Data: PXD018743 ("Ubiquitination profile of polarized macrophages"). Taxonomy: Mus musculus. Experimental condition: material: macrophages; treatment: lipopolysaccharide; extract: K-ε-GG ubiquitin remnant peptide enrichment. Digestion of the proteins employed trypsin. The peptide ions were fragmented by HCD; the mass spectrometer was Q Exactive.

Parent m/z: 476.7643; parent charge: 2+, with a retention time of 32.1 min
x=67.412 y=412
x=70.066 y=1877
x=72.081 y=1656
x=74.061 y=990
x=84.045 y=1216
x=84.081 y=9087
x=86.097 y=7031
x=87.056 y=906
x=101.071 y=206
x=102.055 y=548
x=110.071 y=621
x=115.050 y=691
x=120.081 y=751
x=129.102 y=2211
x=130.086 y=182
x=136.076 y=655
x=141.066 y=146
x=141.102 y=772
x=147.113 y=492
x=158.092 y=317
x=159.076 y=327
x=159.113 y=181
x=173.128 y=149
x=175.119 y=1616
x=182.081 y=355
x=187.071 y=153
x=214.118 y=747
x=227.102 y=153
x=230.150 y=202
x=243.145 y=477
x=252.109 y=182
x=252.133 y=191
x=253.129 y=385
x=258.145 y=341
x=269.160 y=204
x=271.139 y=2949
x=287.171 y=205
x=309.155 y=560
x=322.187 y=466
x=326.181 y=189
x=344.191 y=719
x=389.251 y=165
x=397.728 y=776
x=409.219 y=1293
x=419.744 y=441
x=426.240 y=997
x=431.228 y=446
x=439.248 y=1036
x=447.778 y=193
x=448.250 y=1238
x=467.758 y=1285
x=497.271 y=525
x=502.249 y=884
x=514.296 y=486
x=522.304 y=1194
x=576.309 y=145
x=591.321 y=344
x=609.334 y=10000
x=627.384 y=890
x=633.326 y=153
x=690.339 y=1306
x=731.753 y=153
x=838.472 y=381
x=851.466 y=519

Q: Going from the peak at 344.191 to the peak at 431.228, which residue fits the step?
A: The gap comes to 87.037. The residue that fits is serine (S), residue mass 87.032.

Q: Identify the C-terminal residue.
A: Residue: arginine (R).

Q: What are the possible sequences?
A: TK(gg)SLSFR
How sure: 0.99

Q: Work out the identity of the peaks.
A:
* 609.334 = y5
* 86.097 = L/I immonium
* 175.119 = y1
* 409.219 = y3
* 467.758 = precursor-18^2
* 522.304 = y4
* 426.240 = y6^2
* 74.061 = a1
* 120.081 = F immonium
* 344.191 = b2
* 851.466 = y6
* 322.187 = y2
* 431.228 = b3
* 591.321 = y5-18
* 158.092 = y1-17
* 326.181 = b2-18

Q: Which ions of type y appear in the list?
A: y1, y2, y3, y4, y5 and y6.

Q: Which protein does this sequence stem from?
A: Eukaryotic translation initiation factor 3 subunit E (Eif3e, P60229), residues 408 to 414.

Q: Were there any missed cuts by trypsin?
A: Missed cleavages: none.

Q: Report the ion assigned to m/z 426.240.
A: m/z 426.240 = y6^2; the last 6 residues (KSLSFR), charge 2+.